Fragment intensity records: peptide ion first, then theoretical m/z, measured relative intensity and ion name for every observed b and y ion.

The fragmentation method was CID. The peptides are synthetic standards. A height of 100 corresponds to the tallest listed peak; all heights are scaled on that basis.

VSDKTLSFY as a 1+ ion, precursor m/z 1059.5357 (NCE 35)
> 302.135[1] [b3]
> 329.150[1] [y2]
> 416.182[1] [y3]
> 430.230[8] [b4]
> 529.266[1] [y4]
> 531.277[12] [b5]
> 630.313[2] [y5]
> 644.361[36] [b6]
> 731.393[36] [b7]
> 758.408[9] [y6]
> 873.435[8] [y7]
> 878.462[100] [b8]
> 960.467[3] [y8]

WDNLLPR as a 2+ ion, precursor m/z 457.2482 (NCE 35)
> 175.119[87] [y1]
> 272.172[98] [y2]
> 302.114[49] [b2]
> 364.208[3] [y6^2]
> 385.256[91] [y3]
> 416.156[20] [b3]
> 498.340[28] [y4]
> 529.241[37] [b4]
> 612.383[100] [y5]
> 642.325[53] [b5]
> 727.410[24] [y6]
> 739.377[81] [b6]

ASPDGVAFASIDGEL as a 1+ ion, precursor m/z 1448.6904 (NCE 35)
> 428.178[1] [b5]
> 527.246[3] [b6]
> 598.283[2] [b7]
> 633.309[3] [y6]
> 704.346[4] [y7]
> 745.352[15] [b8]
> 816.389[22] [b9]
> 851.415[14] [y8]
> 903.421[8] [b10]
> 922.452[12] [y9]
> 1016.505[16] [b11]
> 1021.520[1] [y10]
> 1078.542[9] [y11]
> 1131.532[27] [b12]
> 1188.553[7] [b13]
> 1193.568[1] [y12]
> 1290.621[100] [y13]
> 1317.596[80] [b14]
> 1377.653[1] [y14]

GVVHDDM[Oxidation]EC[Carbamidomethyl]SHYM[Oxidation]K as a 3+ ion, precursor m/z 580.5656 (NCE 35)
> 197.116[1] [b4^2]
> 229.109[1] [y3^2]
> 256.166[3] [b3]
> 294.148[4] [y2]
> 297.639[3] [y4^2]
> 312.143[1] [b6^2]
> 341.155[1] [y5^2]
> 393.224[9] [b4]
> 421.170[7] [y6^2]
> 450.182[6] [b8^2]
> 457.212[12] [y3]
> 485.691[5] [y7^2]
> 508.251[8] [b5]
> 530.197[7] [b9^2]
> 594.270[5] [y4]
> 616.723[5] [y9^2]
> 623.278[13] [b6]
> 642.243[30] [b11^2]
> 674.236[43] [y10^2]
> 681.302[12] [y5]
> 723.774[11] [b12^2]
> 742.766[100] [y11^2]
> 770.314[4] [b7]
> 792.300[42] [y12^2]
> 797.292[30] [b13^2]
> 841.333[6] [y6]
> 899.356[8] [b8]
> 970.376[2] [y7]
> 1059.387[1] [b9]
> 1117.411[1] [y8]
> 1146.419[1] [b10]
> 1232.438[1] [y9]
> 1283.478[1] [b11]
> 1347.465[1] [y10]
> 1446.541[1] [b12]

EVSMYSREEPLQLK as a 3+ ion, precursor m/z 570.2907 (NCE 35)
> 229.118[4] [b2]
> 251.173[1] [y4^2]
> 260.197[3] [y2]
> 299.700[35] [y5^2]
> 316.150[1] [b3]
> 364.221[2] [y6^2]
> 388.255[2] [y3]
> 427.197[1] [b7^2]
> 447.191[1] [b4]
> 491.719[1] [b8^2]
> 501.340[4] [y4]
> 506.793[14] [y8^2]
> 550.309[100] [y9^2]
> 556.240[7] [b9^2]
> 598.392[89] [y5]
> 604.766[1] [b10^2]
> 610.254[1] [b5]
> 631.841[76] [y10^2]
> 661.308[3] [b11^2]
> 697.286[16] [b6]
> 697.361[16] [y11^2]
> 725.338[1] [b12^2]
> 727.435[5] [y6]
> 740.877[69] [y12^2]
> 790.411[1] [y13^2]
> 853.387[1] [b7]
> 856.477[5] [y7]
> 1012.579[1] [y8]
> 1111.472[1] [b9]
> 1262.674[1] [y10]

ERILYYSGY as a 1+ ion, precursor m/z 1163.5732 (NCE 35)
> 326.135[1] [y3]
> 399.235[1] [b3]
> 489.198[2] [y4]
> 512.319[3] [b4]
> 652.261[2] [y5]
> 675.382[6] [b5]
> 765.345[1] [y6]
> 838.446[7] [b6]
> 878.429[1] [y7]
> 925.478[5] [b7]
> 982.499[26] [b8]
> 1034.531[100] [y8]

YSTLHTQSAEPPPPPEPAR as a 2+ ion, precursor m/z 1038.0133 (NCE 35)
> 343.209[2] [y3]
> 352.150[1] [b3]
> 465.234[1] [b4]
> 472.251[1] [y4]
> 479.261[1] [y9^2]
> 495.238[1] [b9^2]
> 559.759[1] [b10^2]
> 569.304[2] [y5]
> 579.301[1] [y11^2]
> 602.293[5] [b5]
> 608.286[1] [b11^2]
> 666.357[7] [y6]
> 686.846[1] [y13^2]
> 703.341[4] [b6]
> 705.338[1] [b13^2]
> 737.370[1] [y14^2]
> 763.410[8] [y7]
> 802.391[1] [b15^2]
> 805.900[6] [y15^2]
> 831.400[4] [b7]
> 860.462[10] [y8]
> 862.442[2] [y16^2]
> 912.966[2] [y17^2]
> 915.439[1] [b17^2]
> 918.432[3] [b8]
> 950.957[1] [b18^2]
> 956.482[3] [y18^2]
> 957.515[100] [y9]
> 989.469[7] [b9]
> 1086.558[7] [y10]
> 1118.511[61] [b10]
> 1157.595[7] [y11]
> 1215.564[5] [b11]
> 1244.627[11] [y12]
> 1312.617[4] [b12]
> 1372.686[5] [y13]
> 1409.670[4] [b13]
> 1473.733[9] [y14]
> 1506.722[1] [b14]
> 1610.792[2] [y15]
> 1732.818[2] [b16]
> 1829.870[1] [b17]
> 1900.908[1] [b18]

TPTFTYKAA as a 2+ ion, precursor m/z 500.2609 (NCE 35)
> 161.092[2] [y2]
> 199.108[7] [b2]
> 277.153[1] [y5^2]
> 289.187[2] [y3]
> 300.155[2] [b3]
> 401.211[5] [y7^2]
> 420.219[2] [b7^2]
> 447.224[36] [b4]
> 449.737[19] [y8^2]
> 452.250[4] [y4]
> 455.737[100] [b8^2]
> 548.271[2] [b5]
> 553.298[15] [y5]
> 700.366[7] [y6]
> 711.335[3] [b6]
> 801.414[11] [y7]
> 839.430[7] [b7]
> 898.467[1] [y8]
> 910.467[2] [b8]

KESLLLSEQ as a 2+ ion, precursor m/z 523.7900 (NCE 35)
> 147.076[1] [y1]
> 258.145[10] [b2]
> 276.119[5] [y2]
> 286.176[1] [b5^2]
> 342.718[1] [b6^2]
> 345.177[7] [b3]
> 363.151[52] [y3]
> 386.234[1] [b7^2]
> 450.755[1] [b8^2]
> 458.261[15] [b4]
> 476.235[41] [y4]
> 571.345[47] [b5]
> 589.319[14] [y5]
> 684.429[100] [b6]
> 702.403[2] [y6]
> 771.461[17] [b7]
> 789.435[3] [y7]
> 900.504[31] [b8]
> 918.478[1] [y8]